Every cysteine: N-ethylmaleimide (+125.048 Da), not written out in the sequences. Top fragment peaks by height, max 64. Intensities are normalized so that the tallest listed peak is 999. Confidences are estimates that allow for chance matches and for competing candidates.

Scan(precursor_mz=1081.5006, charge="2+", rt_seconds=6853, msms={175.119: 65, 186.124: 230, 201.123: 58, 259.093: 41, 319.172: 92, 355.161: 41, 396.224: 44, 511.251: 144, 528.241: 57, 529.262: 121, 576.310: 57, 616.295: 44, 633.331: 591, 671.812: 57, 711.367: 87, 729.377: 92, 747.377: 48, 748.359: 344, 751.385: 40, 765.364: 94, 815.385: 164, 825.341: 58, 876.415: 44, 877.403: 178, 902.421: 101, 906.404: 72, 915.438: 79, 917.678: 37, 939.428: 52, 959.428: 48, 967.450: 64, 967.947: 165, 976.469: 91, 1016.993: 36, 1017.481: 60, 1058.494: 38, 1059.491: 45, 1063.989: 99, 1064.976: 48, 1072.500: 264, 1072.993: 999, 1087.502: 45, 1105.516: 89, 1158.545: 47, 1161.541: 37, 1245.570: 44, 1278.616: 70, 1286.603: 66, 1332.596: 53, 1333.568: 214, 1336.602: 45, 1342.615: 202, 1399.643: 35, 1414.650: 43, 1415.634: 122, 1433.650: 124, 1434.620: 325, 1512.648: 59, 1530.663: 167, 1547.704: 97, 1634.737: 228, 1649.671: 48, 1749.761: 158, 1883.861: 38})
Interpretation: EVGKDSLTCEVENGGSLGSR
Match confidence: 0.99
Mods: only the fixed ones | Molecular formula: C87H144N26O36S | Precursor mass error: -4.2 ppm | Explained intensity: 47% | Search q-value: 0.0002 | Protein: Pyruvate kinase (Pyk, O62619) | Position in protein: 190-209 | Neutral mass: 2160.987 Da | Order not fixed by the main ion series: G3-D5, E10-V11, G15-L17, G18-S19
Marked peaks: 175.119 [y1]; 186.124 [int. GK]; 201.123 [a2]; 319.172 [y3]; 396.224 [b4-H2O]; 511.251 [b5-H2O]; 529.262 [b5]; 576.310 [y6]; 616.295 [b6]; 633.331 [y7]; 711.367 [b7-H2O]; 729.377 [b7]; 747.377 [y8]; 876.415 [y9]; 967.450 [y18 2+]; 1016.993 [y19 2+]; 1058.494 [b9]; 1059.491 [b9 isotope]; 1072.500 [p-H2O 2+]; 1072.993 [p-NH3 2+]; 1087.502 [y11-NH3]; 1286.603 [b11]; 1332.596 [y12]; 1415.634 [b12]; 1512.648 [b13-NH3]

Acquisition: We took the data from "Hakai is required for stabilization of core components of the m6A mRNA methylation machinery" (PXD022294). Sample species: Drosophila melanogaster. Sample conditions: strain: S2R+; material: cells; genotype: control knockdown (lacZ dsRNA). The proteins were cleaved with trypsin. How were the spectra acquired? On Q Exactive Plus, using HCD.